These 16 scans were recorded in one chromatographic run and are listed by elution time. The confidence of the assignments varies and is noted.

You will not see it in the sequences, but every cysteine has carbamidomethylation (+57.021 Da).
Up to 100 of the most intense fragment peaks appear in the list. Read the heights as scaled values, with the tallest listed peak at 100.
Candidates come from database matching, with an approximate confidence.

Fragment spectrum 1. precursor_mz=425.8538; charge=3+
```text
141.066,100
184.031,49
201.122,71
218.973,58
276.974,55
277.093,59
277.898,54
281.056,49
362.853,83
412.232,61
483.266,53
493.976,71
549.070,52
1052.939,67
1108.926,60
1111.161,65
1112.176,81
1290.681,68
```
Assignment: GM(+15.99)EVCAEAHQK - 60%
Matched peaks: b2-CH4SO at 141.066, y3 at 412.232, y4 at 483.266

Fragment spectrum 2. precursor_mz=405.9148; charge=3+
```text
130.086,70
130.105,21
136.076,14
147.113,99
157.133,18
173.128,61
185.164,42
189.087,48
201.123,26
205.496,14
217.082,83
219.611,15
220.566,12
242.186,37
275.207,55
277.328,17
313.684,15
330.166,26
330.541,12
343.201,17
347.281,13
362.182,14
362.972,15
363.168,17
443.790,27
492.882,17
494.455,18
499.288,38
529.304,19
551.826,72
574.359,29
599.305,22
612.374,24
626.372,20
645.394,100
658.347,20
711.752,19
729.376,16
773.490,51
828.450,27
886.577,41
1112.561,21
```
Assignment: ISELKAEAVKK - 99%
Matched peaks: y1-NH3 at 130.086, y1 at 147.113, a2 at 173.128, int(SE-CO) at 189.087, b2 at 201.123, int(SE) at 217.082, int(LK) at 242.186, y2 at 275.207, b3 at 330.166, y8++ at 443.790, y10++ at 551.826, y5 at 574.359, y6 at 645.394, y7 at 773.490, y8 at 886.577

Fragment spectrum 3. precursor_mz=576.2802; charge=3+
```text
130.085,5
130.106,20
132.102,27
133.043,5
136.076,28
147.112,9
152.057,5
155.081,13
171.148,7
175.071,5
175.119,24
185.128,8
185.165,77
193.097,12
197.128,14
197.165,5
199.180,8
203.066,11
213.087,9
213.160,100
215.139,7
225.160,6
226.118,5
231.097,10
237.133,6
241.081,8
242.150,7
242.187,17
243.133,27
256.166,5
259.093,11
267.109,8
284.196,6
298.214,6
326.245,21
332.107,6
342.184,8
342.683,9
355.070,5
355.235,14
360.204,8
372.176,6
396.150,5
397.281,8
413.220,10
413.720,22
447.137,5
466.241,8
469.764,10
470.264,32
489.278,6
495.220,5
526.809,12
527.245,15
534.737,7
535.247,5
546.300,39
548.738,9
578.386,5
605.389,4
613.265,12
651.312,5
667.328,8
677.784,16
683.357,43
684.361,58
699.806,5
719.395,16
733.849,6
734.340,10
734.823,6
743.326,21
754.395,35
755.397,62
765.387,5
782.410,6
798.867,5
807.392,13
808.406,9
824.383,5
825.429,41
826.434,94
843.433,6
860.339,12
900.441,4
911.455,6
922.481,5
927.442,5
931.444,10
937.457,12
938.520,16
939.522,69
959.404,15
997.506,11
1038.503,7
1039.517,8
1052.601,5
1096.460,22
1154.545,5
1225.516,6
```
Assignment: LKSDEDQERVHEEL - 90%
Matched peaks: y1 at 132.102, b2-NH3 at 225.160, b2 at 242.187, y2-H2O at 243.133, y3-H2O at 372.176, y4 at 527.245, y11++ at 699.806, b12++ at 733.849, y12++ at 743.326, y6-NH3 at 765.387, y6 at 782.410, y13-NH3++ at 798.867, y7 at 911.455, y8 at 1039.517, y9 at 1154.545
Likely co-fragmented peptide: VLIAAHGNSLR (2+, m/z 575.84): y1 at 175.119, b2 at 213.160, b3 at 326.245, b4 at 397.281, y4 at 489.278, y5 at 546.300, y6 at 683.357, y7 at 754.395, y8 at 825.429, y9 at 938.520

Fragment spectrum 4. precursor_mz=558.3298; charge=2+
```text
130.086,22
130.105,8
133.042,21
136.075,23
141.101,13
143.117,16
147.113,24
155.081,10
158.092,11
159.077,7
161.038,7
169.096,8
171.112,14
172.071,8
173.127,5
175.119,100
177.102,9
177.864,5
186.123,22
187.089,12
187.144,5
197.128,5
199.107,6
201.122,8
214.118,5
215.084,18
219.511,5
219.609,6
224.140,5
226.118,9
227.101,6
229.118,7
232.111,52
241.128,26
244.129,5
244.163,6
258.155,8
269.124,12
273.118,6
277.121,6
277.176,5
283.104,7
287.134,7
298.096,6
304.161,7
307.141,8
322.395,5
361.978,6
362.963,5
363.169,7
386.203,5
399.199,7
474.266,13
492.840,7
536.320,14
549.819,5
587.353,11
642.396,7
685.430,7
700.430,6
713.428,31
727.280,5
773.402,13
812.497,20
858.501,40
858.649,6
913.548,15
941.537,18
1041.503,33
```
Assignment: TRGTLLAVER - 99%
Matched peaks: y1-NH3 at 158.092, y1 at 175.119, b2-NH3 at 241.128, b2 at 258.155, y2-NH3 at 287.134, y2 at 304.161, y3-NH3 at 386.203, b4-NH3 at 399.199, y4 at 474.266, prec-NH3++ at 549.819, y5 at 587.353, b6 at 642.396, a7 at 685.430, y6 at 700.430, b7 at 713.428, b8 at 812.497, y8 at 858.501, a9 at 913.548, b9 at 941.537

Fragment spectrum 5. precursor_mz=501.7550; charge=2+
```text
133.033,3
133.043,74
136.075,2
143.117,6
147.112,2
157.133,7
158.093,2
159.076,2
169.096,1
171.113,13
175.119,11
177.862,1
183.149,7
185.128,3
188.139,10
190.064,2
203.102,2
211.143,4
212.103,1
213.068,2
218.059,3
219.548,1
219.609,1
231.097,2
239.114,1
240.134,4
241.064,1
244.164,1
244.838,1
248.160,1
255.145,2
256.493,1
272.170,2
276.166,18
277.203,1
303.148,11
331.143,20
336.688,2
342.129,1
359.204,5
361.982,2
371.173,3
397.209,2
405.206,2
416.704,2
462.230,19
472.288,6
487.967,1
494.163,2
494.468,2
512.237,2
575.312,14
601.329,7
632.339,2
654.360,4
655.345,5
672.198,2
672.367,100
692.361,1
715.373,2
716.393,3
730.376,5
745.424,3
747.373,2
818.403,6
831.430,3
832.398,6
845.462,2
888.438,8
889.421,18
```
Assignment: LGCPLGETR - 99%
Matched peaks: imm. C(cam) at 133.043, a2 at 143.117, y1-NH3 at 158.093, b2 at 171.113, y1 at 175.119, int(PL-CO) at 183.149, int(GC-CO) at 190.064, int(ET-CO) at 203.102, int(PL) at 211.143, int(GC) at 218.059, int(ET) at 231.097, y2 at 276.166, a3 at 303.148, b3 at 331.143, y6++ at 336.688, int(CPL) at 371.173, int(PLGE) at 397.209, y3 at 405.206, y7++ at 416.704, y4 at 462.230, y5 at 575.312, y6-H2O at 654.360, y6-NH3 at 655.345, y6 at 672.367, y7 at 832.398, y8 at 889.421

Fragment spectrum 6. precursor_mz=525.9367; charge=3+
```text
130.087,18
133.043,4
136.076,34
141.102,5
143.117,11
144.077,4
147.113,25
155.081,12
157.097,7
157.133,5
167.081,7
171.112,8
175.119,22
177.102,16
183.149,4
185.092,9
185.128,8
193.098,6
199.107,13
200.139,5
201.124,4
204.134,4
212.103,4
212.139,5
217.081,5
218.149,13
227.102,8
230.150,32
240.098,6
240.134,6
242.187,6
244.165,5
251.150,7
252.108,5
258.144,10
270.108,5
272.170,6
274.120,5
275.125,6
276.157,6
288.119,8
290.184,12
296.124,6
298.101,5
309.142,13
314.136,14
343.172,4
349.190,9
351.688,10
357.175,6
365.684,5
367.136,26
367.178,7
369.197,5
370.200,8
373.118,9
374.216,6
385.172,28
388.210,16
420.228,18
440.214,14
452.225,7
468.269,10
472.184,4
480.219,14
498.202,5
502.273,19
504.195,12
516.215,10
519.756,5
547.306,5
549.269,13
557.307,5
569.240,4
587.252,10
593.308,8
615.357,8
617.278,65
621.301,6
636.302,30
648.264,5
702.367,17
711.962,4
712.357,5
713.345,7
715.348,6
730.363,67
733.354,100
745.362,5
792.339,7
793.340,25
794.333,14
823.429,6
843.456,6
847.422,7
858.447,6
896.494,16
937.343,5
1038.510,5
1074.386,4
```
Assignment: LHHNDIIPSEAMAK - 99%
Matched peaks: y1-NH3 at 130.087, y1 at 147.113, y2-H2O at 200.139, y2-NH3 at 201.124, y2 at 218.149, b2 at 251.150, int(SEA-H2O) at 270.108, int(AMA) at 274.120, int(SEA) at 288.119, int(PSE-H2O) at 296.124, b5++ at 309.142, int(PSE) at 314.136, y3 at 349.190, b6-NH3++ at 357.175, b6++ at 365.684, int(HND) at 367.136, y7++ at 367.178, b3-H2O at 370.200, int(PSEA) at 385.172, b3 at 388.210, y4 at 420.228, int(HNDI) at 480.219, int(HHND) at 504.195, int(PSEAM) at 516.215, y5 at 549.269, int(PSEAMA) at 587.252, b5 at 617.278, y6 at 636.302, a6 at 702.367, b6-H2O at 712.357, b13++ at 715.348, b6 at 730.363, y7 at 733.354

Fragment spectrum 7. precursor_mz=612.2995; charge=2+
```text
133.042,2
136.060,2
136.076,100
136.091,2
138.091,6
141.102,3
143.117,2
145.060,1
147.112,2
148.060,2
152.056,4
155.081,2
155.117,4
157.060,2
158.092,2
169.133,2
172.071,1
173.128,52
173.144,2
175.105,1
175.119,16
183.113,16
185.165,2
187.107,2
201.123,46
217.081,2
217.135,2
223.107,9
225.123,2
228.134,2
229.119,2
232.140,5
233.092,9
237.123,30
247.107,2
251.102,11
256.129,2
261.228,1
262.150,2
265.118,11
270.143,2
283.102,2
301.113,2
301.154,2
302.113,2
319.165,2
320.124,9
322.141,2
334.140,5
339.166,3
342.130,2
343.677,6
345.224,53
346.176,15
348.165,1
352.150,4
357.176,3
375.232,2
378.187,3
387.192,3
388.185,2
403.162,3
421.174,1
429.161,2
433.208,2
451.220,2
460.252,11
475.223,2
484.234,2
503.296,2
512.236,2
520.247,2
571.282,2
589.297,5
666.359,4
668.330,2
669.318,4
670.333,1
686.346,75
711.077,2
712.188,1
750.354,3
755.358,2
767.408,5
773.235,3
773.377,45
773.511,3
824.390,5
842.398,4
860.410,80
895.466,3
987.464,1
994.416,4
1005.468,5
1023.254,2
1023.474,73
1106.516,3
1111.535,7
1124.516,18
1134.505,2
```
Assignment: VTYSSPEDGIR - 99%
Matched peaks: imm. Y at 136.076, y1-NH3 at 158.092, a2 at 173.128, y1 at 175.119, b2-H2O at 183.113, b2 at 201.123, int(YS-CO) at 223.107, int(YS-H2O) at 233.092, int(TY-CO) at 237.123, int(TY-H2O) at 247.107, int(YS) at 251.102, int(TY) at 265.118, int(TYS-H2O) at 334.140, int(PED) at 342.130, y6++ at 343.677, y3 at 345.224, b3-H2O at 346.176, int(TYS) at 352.150, y7-H2O++ at 378.187, y7++ at 387.192, int(SPED) at 429.161, b4-H2O at 433.208, b4 at 451.220, y4 at 460.252, y9++ at 512.236, y5-H2O at 571.282, y5 at 589.297, y6-H2O at 668.330, y6-NH3 at 669.318, y6 at 686.346, y7 at 773.377, y8-H2O at 842.398, y8 at 860.410, y9-H2O at 1005.468, y9 at 1023.474, y10-H2O at 1106.516, y10 at 1124.516

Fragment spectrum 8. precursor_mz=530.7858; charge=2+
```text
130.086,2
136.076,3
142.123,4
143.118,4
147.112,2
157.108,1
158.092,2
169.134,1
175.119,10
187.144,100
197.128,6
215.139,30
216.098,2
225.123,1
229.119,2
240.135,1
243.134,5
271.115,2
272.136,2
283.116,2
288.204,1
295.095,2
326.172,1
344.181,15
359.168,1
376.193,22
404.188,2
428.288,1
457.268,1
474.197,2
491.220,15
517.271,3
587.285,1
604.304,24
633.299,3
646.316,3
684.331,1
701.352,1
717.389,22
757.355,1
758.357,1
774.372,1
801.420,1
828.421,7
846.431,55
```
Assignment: TLEDNLLSR - 90%
Matched peaks: y1-H2O at 157.108, y1-NH3 at 158.092, y1 at 175.119, a2 at 187.144, b2-H2O at 197.128, b2 at 215.139, int(LE-H2O) at 225.123, int(LE) at 243.134, b3-H2O at 326.172, b3 at 344.181, y6 at 717.389, y7-H2O at 828.421, y7 at 846.431
Likely co-fragmented peptide: TNEKVELQELNDR (3+, m/z 529.94): b2 at 216.098, y3 at 404.188, y4 at 517.271, y5 at 646.316, y6 at 774.372

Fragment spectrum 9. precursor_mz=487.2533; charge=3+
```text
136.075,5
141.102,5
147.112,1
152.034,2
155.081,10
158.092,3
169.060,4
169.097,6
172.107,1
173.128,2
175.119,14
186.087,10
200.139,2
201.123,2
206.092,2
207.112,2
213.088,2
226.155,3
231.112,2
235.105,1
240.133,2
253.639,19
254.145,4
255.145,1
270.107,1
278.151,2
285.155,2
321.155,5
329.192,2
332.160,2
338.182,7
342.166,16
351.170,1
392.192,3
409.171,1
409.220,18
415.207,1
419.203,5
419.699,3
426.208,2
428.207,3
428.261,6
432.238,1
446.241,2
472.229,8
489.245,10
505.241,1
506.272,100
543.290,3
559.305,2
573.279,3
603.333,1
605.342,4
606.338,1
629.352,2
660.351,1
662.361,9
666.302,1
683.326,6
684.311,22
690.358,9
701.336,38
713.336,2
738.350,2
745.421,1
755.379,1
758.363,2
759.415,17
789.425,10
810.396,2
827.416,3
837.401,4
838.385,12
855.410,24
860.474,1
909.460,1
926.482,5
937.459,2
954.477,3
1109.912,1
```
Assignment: QFRGPDPGVPAYR - 99%
Matched peaks: imm. Y at 136.075, int(PA-CO) at 141.102, int(GP) at 155.081, y1-NH3 at 158.092, int(PA) at 169.097, y1 at 175.119, int(AY-CO) at 207.112, int(PD) at 213.088, int(AY) at 235.105, y4++ at 253.639, int(GPD) at 270.107, y2-NH3 at 321.155, int(PAY) at 332.160, y2 at 338.182, b6-H2O++ at 342.166, b6++ at 351.170, y3-NH3 at 392.192, y3 at 409.220, b3-NH3 at 415.207, b8-H2O++ at 419.203, b8-NH3++ at 419.699, int(RGPD) at 426.208, b8++ at 428.207, b3 at 432.238, b4-NH3 at 472.229, y4-NH3 at 489.245, y4 at 506.272, y5 at 605.342, y6 at 662.361, b6-H2O at 683.326, b6-NH3 at 684.311, b6 at 701.336, y7 at 759.415, a8 at 827.416, b8-H2O at 837.401, b8-NH3 at 838.385, b8 at 855.410, a9 at 926.482, b9-NH3 at 937.459, b9 at 954.477

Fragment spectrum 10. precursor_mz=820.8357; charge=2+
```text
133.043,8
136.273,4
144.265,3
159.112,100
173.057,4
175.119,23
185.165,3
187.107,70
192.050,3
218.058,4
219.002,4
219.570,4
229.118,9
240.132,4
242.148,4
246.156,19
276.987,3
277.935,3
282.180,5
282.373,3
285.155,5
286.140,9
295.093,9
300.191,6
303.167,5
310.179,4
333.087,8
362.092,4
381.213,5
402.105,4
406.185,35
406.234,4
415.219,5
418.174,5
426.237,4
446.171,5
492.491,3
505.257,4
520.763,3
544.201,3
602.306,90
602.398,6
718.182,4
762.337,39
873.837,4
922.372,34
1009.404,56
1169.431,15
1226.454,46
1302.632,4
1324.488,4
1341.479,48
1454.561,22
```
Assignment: SVLDGCSCCPVCAR - 99%
Matched peaks: imm. C(cam) at 133.043, a2 at 159.112, int(DG) at 173.057, y1 at 175.119, b2 at 187.107, int(GC) at 218.058, int(LD) at 229.118, y2 at 246.156, b3-H2O at 282.180, int(LDG) at 286.140, b3 at 300.191, int(DGC) at 333.087, y3 at 406.185, b4 at 415.219, int(LDGC) at 446.171, y4 at 505.257, y5 at 602.306, y6 at 762.337, y7 at 922.372, y8 at 1009.404, y9 at 1169.431, y10 at 1226.454, y11 at 1341.479, y12 at 1454.561

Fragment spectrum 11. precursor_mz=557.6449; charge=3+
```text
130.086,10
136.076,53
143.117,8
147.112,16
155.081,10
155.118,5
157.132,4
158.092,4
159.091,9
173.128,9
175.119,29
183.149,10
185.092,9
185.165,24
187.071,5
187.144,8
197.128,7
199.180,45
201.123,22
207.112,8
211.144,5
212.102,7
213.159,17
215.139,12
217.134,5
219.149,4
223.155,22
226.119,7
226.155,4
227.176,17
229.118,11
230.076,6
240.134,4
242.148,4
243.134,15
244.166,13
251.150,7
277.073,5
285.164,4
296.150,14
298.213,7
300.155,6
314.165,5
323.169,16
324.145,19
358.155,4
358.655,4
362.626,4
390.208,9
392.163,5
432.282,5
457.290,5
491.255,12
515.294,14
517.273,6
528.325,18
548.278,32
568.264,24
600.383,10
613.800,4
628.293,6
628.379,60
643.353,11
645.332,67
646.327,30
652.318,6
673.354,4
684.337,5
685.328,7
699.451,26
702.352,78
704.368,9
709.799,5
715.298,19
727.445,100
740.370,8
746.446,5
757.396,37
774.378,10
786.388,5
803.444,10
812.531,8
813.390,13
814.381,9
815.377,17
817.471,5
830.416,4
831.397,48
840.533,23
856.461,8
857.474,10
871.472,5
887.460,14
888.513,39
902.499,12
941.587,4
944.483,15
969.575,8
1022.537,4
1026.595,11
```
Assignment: SRGTLLVLEGPGTSQR - 99%
Matched peaks: y1-NH3 at 158.092, y1 at 175.119, int(GPG) at 212.102, int(LEG) at 300.155, y6-H2O++ at 314.165, y6++ at 323.169, y3 at 390.208, y4 at 491.255, b5 at 515.294, y5 at 548.278, a6 at 600.383, b6 at 628.379, y6 at 645.332, y7-H2O at 684.337, y7-NH3 at 685.328, a7 at 699.451, y7 at 702.352, b7 at 727.445, a8 at 812.531, y8-H2O at 813.390, y8 at 831.397, b8 at 840.533, y9 at 944.483, b9 at 969.575, b10 at 1026.595

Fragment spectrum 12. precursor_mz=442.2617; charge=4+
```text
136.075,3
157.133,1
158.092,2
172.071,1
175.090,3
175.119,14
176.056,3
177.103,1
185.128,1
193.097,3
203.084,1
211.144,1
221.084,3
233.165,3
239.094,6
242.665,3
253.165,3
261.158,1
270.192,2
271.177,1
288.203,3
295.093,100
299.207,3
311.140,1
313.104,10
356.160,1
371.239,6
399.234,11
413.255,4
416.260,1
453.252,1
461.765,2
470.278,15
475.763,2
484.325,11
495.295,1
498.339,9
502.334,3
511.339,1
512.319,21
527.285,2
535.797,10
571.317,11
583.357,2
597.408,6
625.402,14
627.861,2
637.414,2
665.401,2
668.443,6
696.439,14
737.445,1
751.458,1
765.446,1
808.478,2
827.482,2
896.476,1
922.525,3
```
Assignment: IREILAMNGNRPILR - 99%
Matched peaks: int(LA-CO) at 157.133, y1-NH3 at 158.092, int(NG) at 172.071, int(AM-CO) at 175.090, y1 at 175.119, int(LA) at 185.128, int(AM) at 203.084, int(PI) at 211.144, b2-NH3 at 253.165, b2 at 270.192, y2-NH3 at 271.177, y2 at 288.203, a3 at 371.239, b3 at 399.234, y7++ at 413.255, y8-NH3++ at 461.765, y8++ at 470.278, a4 at 484.325, b4-NH3 at 495.295, y4 at 498.339, b4 at 512.319, y9-NH3++ at 527.285, y9++ at 535.797, y10++ at 571.317, a5 at 597.408, b5 at 625.402, y11++ at 627.861, y5-NH3 at 637.414, a6 at 668.443, b6 at 696.439, y6-NH3 at 751.458, y7-NH3 at 808.478, b7 at 827.482, y8-NH3 at 922.525

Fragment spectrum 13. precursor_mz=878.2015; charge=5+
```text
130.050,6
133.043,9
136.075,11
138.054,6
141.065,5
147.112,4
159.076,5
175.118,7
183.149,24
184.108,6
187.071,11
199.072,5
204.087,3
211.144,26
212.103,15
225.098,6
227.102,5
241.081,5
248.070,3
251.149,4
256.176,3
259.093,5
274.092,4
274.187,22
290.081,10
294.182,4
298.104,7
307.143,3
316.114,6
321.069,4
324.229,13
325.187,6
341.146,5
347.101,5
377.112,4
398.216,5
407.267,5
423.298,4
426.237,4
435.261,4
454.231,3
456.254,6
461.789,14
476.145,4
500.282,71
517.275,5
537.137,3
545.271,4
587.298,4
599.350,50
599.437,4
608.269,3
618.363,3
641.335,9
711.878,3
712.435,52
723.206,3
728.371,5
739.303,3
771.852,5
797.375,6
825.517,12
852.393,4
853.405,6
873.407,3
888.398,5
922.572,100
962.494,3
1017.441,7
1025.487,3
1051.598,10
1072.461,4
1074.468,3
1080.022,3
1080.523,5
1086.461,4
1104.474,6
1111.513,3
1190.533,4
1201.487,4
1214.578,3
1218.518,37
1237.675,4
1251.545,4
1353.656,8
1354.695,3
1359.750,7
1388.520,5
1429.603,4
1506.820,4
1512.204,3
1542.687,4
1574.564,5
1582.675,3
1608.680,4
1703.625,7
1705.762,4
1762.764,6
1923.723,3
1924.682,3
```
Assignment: VRAEGQSCESNPNLGYPCNHVMLSCCEGEEPLIVPEVR - 99%
Matched peaks: imm. C(cam) at 133.043, imm. Y at 136.075, int(EG-CO) at 159.076, y1 at 175.118, int(PL-CO) at 183.149, int(NP-CO) at 184.108, int(EG) at 187.071, int(PL) at 211.144, int(NP) at 212.103, int(EP) at 227.102, int(EE-H2O) at 241.081, int(SC) at 248.070, b2 at 256.176, int(EE) at 259.093, y2 at 274.187, int(CE) at 290.081, int(EGE-H2O) at 298.104, int(EGE) at 316.114, int(CC) at 321.069, int(PLI) at 324.229, int(PNL) at 325.187, int(CEG) at 347.101, int(SCE) at 377.112, int(PLIV) at 423.298, b4 at 456.254, y8++ at 461.789, int(CEGE) at 476.145, y4 at 500.282, int(PNLGY) at 545.271, y5 at 599.350, b6 at 641.335, y6 at 712.435, b7 at 728.371, int(PCNHVM) at 739.303, b14++ at 771.852, y7 at 825.517, b8 at 888.398, y8 at 922.572, b9 at 1017.441, b10-H2O at 1086.461, b10 at 1104.474, b11-NH3 at 1201.487, b11 at 1218.518, y11 at 1237.675, b13 at 1429.603, b14 at 1542.687, b15-NH3 at 1582.675, b16 at 1762.764

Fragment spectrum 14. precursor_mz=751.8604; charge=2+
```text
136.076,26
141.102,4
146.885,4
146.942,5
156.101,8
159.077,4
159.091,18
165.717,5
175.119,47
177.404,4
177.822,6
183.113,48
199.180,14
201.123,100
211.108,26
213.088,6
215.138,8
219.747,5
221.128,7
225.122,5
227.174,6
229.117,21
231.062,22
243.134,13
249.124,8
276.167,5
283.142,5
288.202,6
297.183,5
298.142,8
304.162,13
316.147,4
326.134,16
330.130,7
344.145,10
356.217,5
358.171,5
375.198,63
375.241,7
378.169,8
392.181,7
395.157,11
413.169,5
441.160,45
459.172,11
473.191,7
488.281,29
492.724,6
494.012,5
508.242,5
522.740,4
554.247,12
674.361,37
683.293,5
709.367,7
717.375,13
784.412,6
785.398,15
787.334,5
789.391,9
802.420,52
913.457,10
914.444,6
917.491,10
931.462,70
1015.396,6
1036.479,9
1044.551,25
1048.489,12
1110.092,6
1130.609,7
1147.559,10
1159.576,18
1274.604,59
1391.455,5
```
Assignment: EVDDLEQWIAER - 99%
Matched peaks: imm. W at 159.091, y1 at 175.119, a2 at 201.123, b2-H2O at 211.108, int(LE-CO) at 215.138, int(LE-H2O) at 225.122, b2 at 229.117, int(DD) at 231.062, int(LE) at 243.134, y2 at 304.162, a3 at 316.147, b3-H2O at 326.134, int(VDD) at 330.130, b3 at 344.145, y3-NH3 at 358.171, y3 at 375.198, b4-H2O at 441.160, b4 at 459.172, int(DDLE) at 473.191, y4 at 488.281, b5-H2O at 554.247, y5 at 674.361, b6-H2O at 683.293, y6-H2O at 784.412, y6-NH3 at 785.398, y6 at 802.420, y7-H2O at 913.457, y7-NH3 at 914.444, y7 at 931.462, y8 at 1044.551, y9 at 1159.576, y10 at 1274.604

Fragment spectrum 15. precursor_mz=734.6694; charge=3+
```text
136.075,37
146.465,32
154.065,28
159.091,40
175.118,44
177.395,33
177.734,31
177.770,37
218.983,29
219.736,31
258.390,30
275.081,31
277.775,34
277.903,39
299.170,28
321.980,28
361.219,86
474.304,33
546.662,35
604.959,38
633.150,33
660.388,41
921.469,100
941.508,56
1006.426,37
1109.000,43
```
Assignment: NCDSVTTQDFLTCWLSVR - 90%
Matched peaks: imm. W at 159.091, y1 at 175.118, b2 at 275.081, y3 at 361.219, y4 at 474.304, y5 at 660.388, y7 at 921.469

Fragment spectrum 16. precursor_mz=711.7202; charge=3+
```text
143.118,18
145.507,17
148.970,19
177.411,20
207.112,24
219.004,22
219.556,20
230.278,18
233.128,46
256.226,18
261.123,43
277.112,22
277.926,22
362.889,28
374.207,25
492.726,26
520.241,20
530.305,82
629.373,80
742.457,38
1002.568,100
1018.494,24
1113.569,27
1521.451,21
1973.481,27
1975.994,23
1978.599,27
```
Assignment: SFGDLQEQILPYLVGVAQR - 90%
Matched peaks: a2 at 207.112, int(PY-CO) at 233.128, int(PY) at 261.123, int(LPY) at 374.207, b5 at 520.241, y5 at 530.305, y6 at 629.373, y7 at 742.457, y9 at 1002.568, b9 at 1018.494, b10-H2O at 1113.569

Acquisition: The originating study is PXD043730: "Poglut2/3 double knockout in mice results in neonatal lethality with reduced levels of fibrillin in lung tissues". Taxon: Mus musculus. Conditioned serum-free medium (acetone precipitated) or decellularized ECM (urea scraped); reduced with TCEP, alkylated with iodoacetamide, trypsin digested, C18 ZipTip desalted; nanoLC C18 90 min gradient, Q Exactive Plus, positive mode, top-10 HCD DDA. The digesting enzyme was trypsin. Peptide fragmentation: HCD.